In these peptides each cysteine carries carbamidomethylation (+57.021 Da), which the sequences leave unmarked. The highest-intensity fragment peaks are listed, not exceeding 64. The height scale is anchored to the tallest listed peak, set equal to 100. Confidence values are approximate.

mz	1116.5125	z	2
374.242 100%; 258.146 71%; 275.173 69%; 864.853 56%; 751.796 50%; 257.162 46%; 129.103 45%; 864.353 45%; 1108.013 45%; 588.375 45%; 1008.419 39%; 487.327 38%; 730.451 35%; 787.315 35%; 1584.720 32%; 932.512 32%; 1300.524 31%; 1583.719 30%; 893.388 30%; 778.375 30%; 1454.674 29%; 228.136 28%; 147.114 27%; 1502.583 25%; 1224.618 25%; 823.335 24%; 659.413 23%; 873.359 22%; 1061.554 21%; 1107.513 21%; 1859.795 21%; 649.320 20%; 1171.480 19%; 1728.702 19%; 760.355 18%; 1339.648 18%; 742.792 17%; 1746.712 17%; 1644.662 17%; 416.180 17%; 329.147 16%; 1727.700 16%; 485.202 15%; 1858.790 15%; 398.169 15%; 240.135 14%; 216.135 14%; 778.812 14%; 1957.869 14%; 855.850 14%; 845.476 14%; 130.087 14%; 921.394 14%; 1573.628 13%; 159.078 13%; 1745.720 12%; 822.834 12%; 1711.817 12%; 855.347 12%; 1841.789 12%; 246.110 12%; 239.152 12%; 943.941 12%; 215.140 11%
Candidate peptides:
1. TGSTSSKEDDYESDAATIVQK (very strong, 99%)
Chemical formula: C91H146N24O41
Error: +1.2 ppm
Intensity explained: 91%
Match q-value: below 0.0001
Measured neutral mass: 2231.010 Da
Explained peaks: [(129.103, "y1-H2O+"), (130.087, "y1-NH3+"), (147.114, "y1+"), (159.078, "b2+"), (215.140, "int(TI)"), (216.135, "int(SK)"), (228.136, "int(VQ)"), (246.110, "b3+"), (257.162, "y2-H2O+"), (258.146, "y2-NH3+"), (275.173, "y2+"), (329.147, "b4-H2O+"), (374.242, "y3+"), (416.180, "b5-H2O+"), (487.327, "y4+"), (588.375, "y5+"), (649.320, "b7+"), (659.413, "y6+"), (730.451, "y7+"), (742.792, "b14-H2O++"), (751.796, "b14++"), (760.355, "b8-H2O+"), (787.315, "b15++"), (822.834, "b16++"), (823.335, "b16++ isotope"), (845.476, "y8+"), (864.353, "b17-H2O++"), (864.853, "b17-NH3++"), (873.359, "b17++"), (893.388, "b9+"), (921.394, "b18-NH3++"), (932.512, "y9+"), (1008.419, "b10+"), (1061.554, "y10+"), (1107.513, "parent-H2O++"), (1108.013, "parent-NH3++"), (1171.480, "b11+"), (1224.618, "y11+"), (1300.524, "b12+"), (1339.648, "y12+"), (1454.674, "y13+"), (1502.583, "b14+"), (1573.628, "b15+"), (1583.719, "y14+"), (1584.720, "y14+ isotope"), (1644.662, "b16+"), (1711.817, "y15+"), (1727.700, "b17-H2O+"), (1728.702, "b17-H2O+ isotope"), (1745.720, "b17+"), (1746.712, "b17+ isotope"), (1858.790, "b18+"), (1859.795, "b18+ isotope"), (1957.869, "b19+")]

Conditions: Digestion enzyme: trypsin. Acquisition details: instrument Orbitrap Exploris 480, fragmentation HCD.